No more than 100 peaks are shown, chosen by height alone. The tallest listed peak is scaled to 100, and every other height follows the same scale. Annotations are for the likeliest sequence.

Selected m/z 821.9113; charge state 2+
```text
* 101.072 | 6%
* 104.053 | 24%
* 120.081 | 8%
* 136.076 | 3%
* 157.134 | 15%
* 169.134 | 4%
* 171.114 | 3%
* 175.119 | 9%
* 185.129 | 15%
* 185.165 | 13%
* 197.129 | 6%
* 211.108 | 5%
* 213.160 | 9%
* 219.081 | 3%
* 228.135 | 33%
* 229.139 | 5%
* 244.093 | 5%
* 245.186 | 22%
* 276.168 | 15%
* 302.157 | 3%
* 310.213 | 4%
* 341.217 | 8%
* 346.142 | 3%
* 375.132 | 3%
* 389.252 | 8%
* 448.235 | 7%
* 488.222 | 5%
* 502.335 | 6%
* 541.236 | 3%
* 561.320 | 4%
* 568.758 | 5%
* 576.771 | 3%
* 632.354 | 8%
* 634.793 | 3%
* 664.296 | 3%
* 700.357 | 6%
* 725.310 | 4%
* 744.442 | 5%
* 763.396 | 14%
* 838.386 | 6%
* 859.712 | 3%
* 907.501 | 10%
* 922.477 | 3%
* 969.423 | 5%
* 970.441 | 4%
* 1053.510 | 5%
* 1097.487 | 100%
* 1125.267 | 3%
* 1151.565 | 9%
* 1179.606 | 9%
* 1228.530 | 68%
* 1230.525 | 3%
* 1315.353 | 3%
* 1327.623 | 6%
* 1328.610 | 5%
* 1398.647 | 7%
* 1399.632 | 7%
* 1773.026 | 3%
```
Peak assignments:
245.186: y2
346.142: b3
725.310: b6
838.386: b7
969.423: b8
1097.487: b9
1228.530: b10
664.296: b11++
1398.647: b12
219.081: a2
157.134: int(AL-CO)
171.114: int(VA)
185.129: int(AL)
228.135: int(VQ)
101.072: Imm-Q
104.053: Imm-M
229.139: int(VQ) 13C
Match: DMVQNHIMQMVALL
Match confidence: 0.99
Mods: none | Calculated mass: 1641.8041 Da | Error: +2.4 ppm | Matched intensity: 57% | Bond coverage: 8 of 13 | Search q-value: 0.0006 | From protein: Glucose-6-phosphate 1-dehydrogenase (zwf, P54547) | Protein positions: 236-249

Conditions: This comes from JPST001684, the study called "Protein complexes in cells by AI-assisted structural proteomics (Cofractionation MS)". The sample analysed here came from Bacillus subtilis subsp. subtilis str. 168. Conditions of this sample: strain: 168. Proteins were digested with trypsin. The instrument used was Q Exactive.